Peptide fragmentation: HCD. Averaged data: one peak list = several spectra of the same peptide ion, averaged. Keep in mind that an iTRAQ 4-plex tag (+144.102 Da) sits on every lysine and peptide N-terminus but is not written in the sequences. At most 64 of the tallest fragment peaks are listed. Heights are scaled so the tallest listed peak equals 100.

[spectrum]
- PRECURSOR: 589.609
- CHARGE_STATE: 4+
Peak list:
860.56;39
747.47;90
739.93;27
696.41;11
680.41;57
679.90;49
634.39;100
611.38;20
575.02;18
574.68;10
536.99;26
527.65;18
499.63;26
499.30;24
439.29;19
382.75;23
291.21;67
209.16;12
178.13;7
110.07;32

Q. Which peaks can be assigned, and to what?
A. 291.21 y1 +K; 634.39 y4 +TEL; 747.47 y5 +I; 860.56 y6 +L; 696.41 y11++; 739.93 y12++ +S; 209.16 b1++ +K; 382.75 b4++ +LSF; 439.29 b5++ +L; 611.38 b9++; 679.90 b10++ +H; 536.99 b12+++ +HL; 574.68 b13+++ +I; 110.07 Imm-H; 575.02 b13+++ 13C; 680.41 b10++ 13C

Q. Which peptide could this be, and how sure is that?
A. KLSFLSSGLHHLITELK
Posterior probability: 99%